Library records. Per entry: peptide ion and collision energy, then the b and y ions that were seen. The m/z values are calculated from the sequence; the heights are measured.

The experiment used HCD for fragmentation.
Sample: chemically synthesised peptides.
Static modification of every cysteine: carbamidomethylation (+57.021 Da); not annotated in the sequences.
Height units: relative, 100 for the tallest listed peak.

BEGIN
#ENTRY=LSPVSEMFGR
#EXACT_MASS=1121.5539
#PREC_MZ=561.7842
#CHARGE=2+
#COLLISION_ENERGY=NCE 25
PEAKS
175.119;1[y(1)]  201.123;5[b(2)]  232.140;1[y(2)]
298.176;1[b(3)]  363.666;1[y(6)(2+)]  379.209;1[y(3)]
397.245;1[b(4)]  413.200;1[y(7)(2+)]  461.726;100[y(8)(2+)]
484.277;1[b(5)]  505.242;6[y(9)(2+)]  510.249;2[y(4)]
613.319;1[b(6)]  639.292;2[y(5)]  726.324;18[y(6)]
744.360;1[b(7)]  825.392;3[y(7)]  891.428;1[b(8)]
922.445;12[y(8)]  1009.477;1[y(9)]
END

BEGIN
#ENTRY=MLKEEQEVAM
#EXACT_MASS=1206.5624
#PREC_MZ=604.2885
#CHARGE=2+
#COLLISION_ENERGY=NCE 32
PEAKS
150.058;100[y(1)]  221.095;79[y(2)]  245.132;13[b(2)]
316.160;4[b(5)(2+)]  373.227;4[b(3)]  380.189;7[b(6)(2+)]
444.710;22[b(7)(2+)]  502.269;13[b(4)]  631.312;9[b(5)]
759.371;17[b(6)]  888.413;73[b(7)]  963.445;8[y(8)]
987.482;16[b(8)]  1058.519;6[b(9)]
END

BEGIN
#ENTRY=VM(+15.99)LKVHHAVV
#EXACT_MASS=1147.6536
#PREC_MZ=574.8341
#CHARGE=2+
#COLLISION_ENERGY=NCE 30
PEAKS
118.086;5[y(1)]  217.155;7[y(2)]  247.111;25[b(2)]
288.192;2[y(3)]  360.195;8[b(3)]  425.251;14[y(4)]
431.242;32[b(7)(2+)]  451.782;3[y(8)(2+)]  466.760;100[b(8)(2+)]
488.290;3[b(4)]  516.295;70[b(9)(2+)]  525.300;21[y(9)(2+)]
562.310;7[y(5)]  587.359;3[b(5)]  661.378;6[y(6)]
724.417;13[b(6)]  789.473;9[y(7)]  861.476;7[b(7)]
902.557;20[y(8)]  932.513;6[b(8)]
END

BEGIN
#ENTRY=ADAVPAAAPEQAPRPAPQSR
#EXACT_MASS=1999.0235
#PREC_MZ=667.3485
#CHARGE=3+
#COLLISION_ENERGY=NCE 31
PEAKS
175.119;1[y(1)]  187.071;5[b(2)]  258.108;30[b(3)]
357.177;4[b(4)]  454.230;1[b(5)]  454.757;1[y(8)(2+)]
487.262;1[y(4)]  525.267;1[b(6)]  554.305;2[y(10)(2+)]
596.304;1[b(7)]  655.352;1[y(6)]  667.352;22[y(12)(2+)]
702.871;7[y(13)(2+)]  738.389;13[y(14)(2+)]  773.908;9[y(15)(2+)]
822.434;100[y(16)(2+)]  871.968;1[y(17)(2+)]  1107.602;1[y(10)]
END

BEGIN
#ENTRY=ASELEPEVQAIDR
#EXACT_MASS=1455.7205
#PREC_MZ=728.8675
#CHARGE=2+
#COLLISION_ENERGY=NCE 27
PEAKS
159.076;3[b(2)]  175.119;3[y(1)]  288.119;16[b(3)]
290.146;3[y(2)]  351.201;1[y(6)(2+)]  401.203;11[b(4)]
403.230;1[y(3)]  415.722;1[y(7)(2+)]  464.248;13[y(8)(2+)]
474.267;4[y(4)]  528.770;1[y(9)(2+)]  530.246;12[b(5)]
585.312;1[y(10)(2+)]  602.326;5[y(5)]  627.298;1[b(6)]
649.833;1[y(11)(2+)]  693.349;1[y(12)(2+)]  701.394;4[y(6)]
756.341;1[b(7)]  830.437;2[y(7)]  855.409;1[b(8)]
927.489;100[y(8)]  983.468;1[b(9)]  1054.505;1[b(10)]
1056.532;15[y(9)]  1167.589;1[b(11)]  1169.616;5[y(10)]
1298.659;1[y(11)]
END

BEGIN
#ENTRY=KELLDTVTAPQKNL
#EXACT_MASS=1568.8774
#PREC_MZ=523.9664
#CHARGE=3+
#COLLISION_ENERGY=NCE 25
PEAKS
132.102;5[y(1)]  246.145;2[y(2)]  258.145;1[b(2)]
300.174;57[b(5)(2+)]  300.179;57[y(5)(2+)]  335.698;10[y(6)(2+)]
350.697;4[b(6)(2+)]  371.229;2[b(3)]  374.240;8[y(3)]
386.222;8[y(7)(2+)]  400.232;4[b(7)(2+)]  435.756;1[y(8)(2+)]
450.755;17[b(8)(2+)]  484.313;3[b(4)]  486.274;4[b(9)(2+)]
486.280;4[y(9)(2+)]  502.298;3[y(4)]  534.800;1[b(10)(2+)]
599.340;100[b(5)]  599.351;100[y(5)]  662.877;3[b(12)(2+)]
670.388;14[y(6)]  700.388;33[b(6)]  719.899;17[b(13)(2+)]
721.398;6[y(13)(2+)]  771.436;26[y(7)]  799.456;21[b(7)]
870.504;1[y(8)]  900.504;9[b(8)]  971.541;8[b(9)]
971.552;8[y(9)]  1196.652;1[b(11)]
END

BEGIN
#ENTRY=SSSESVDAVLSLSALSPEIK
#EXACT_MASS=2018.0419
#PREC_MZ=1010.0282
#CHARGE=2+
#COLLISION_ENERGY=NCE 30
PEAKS
147.113;10[y(1)]  175.071;6[b(2)]  260.197;22[y(2)]
391.146;4[b(4)]  478.178;18[b(5)]  486.292;100[y(4)]
573.324;42[y(5)]  577.246;9[b(6)]  686.408;15[y(6)]
692.273;6[b(7)]  757.445;26[y(7)]  763.310;17[b(8)]
844.477;34[y(8)]  862.379;14[b(9)]  957.562;35[y(9)]
975.463;10[b(10)]  1044.594;58[y(10)]  1157.678;79[y(11)]
1256.746;22[y(12)]  1327.783;17[y(13)]  1442.810;35[y(14)]
1541.879;19[y(15)]
END

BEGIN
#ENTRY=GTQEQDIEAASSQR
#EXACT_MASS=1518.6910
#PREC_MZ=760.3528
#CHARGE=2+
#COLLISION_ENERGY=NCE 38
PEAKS
159.076;14[b(2)]  175.119;30[y(1)]  287.135;10[b(3)]
303.178;7[y(2)]  390.210;14[y(3)]  416.178;17[b(4)]
477.242;35[y(4)]  548.279;34[y(5)]  619.316;83[y(6)]
748.358;100[y(7)]  861.442;66[y(8)]  976.469;79[y(9)]
1104.528;44[y(10)]  1233.571;41[y(11)]
END

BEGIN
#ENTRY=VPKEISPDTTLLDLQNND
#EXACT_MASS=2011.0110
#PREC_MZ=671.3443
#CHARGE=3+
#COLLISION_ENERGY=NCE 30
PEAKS
134.045;69[y(1)]  197.128;87[b(2)]  248.088;58[y(2)]
325.223;10[b(3)]  362.131;40[y(3)]  433.735;21[b(8)(2+)]
484.258;29[b(9)(2+)]  490.189;22[y(4)]  534.782;59[b(10)(2+)]
567.350;38[b(5)]  591.324;51[b(11)(2+)]  647.866;19[b(12)(2+)]
654.382;48[b(6)]  705.380;100[b(13)(2+)]  831.384;18[y(7)]
866.462;23[b(8)]  967.509;25[b(9)]  1068.557;52[b(10)]
1181.641;24[b(11)]
END

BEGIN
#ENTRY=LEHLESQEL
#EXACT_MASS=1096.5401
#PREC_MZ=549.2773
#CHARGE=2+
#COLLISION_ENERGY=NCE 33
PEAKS
132.102;69[y(1)]  243.134;88[b(2)]  261.145;6[y(2)]
311.663;5[b(5)(2+)]  355.179;9[b(6)(2+)]  380.193;100[b(3)]
389.203;1[y(3)]  419.209;5[b(7)(2+)]  483.730;2[b(8)(2+)]
493.277;39[b(4)]  622.320;59[b(5)]  709.352;24[b(6)]
837.410;23[b(7)]  855.421;1[y(7)]  966.453;16[b(8)]
984.463;1[y(8)]
END

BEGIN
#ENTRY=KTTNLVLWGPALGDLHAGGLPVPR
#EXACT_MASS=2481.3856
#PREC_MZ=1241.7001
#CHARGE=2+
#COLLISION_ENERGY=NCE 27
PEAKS
175.119;8[y(1)]  272.172;11[y(2)]  468.293;16[y(4)]
558.325;12[b(5)]  657.393;37[b(6)]  695.420;13[y(7)]
766.457;8[y(8)]  770.477;40[b(7)]  856.965;10[y(17)(2+)]
903.516;8[y(9)]  956.556;81[b(8)]  1013.578;30[b(9)]
1016.600;22[y(10)]  1177.653;29[y(23)(2+)]  1181.668;8[b(11)]
1188.648;24[y(12)]  1294.752;9[b(12)]  1301.732;8[y(13)]
1466.800;14[b(14)]  1469.822;54[y(15)]  1526.844;100[y(16)]
1579.884;5[b(15)]  1712.923;60[y(17)]  1826.007;37[y(18)]
1925.076;8[y(19)]
END

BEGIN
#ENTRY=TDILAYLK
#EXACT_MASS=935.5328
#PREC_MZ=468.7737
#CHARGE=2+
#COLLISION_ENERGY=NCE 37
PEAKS
147.113;56[y(1)]  217.082;100[b(2)]  260.197;80[y(2)]
330.166;13[b(3)]  423.260;55[y(3)]  443.250;2[b(4)]
494.297;76[y(4)]  514.287;1[b(5)]  607.381;70[y(5)]
720.465;35[y(6)]  835.492;14[y(7)]
END

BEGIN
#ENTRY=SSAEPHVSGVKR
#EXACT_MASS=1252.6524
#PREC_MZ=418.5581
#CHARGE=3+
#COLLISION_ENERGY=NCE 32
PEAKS
175.071;17[b(2)]  175.119;52[y(1)]  303.214;13[y(2)]
391.735;59[y(7)(2+)]  440.262;100[y(8)(2+)]  459.304;13[y(4)]
540.301;14[y(10)(2+)]  546.336;74[y(5)]  583.817;8[y(11)(2+)]
645.404;78[y(6)]  782.463;21[y(7)]  879.516;26[y(8)]
END

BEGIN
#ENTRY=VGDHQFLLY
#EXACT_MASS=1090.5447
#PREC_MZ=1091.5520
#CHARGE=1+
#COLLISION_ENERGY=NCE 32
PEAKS
272.124;1[b(3)]  295.165;2[y(2)]  409.183;40[b(4)]
537.242;100[b(5)]  683.376;1[y(5)]  684.310;99[b(6)]
797.394;87[b(7)]  820.435;4[y(6)]  910.478;35[b(8)]
END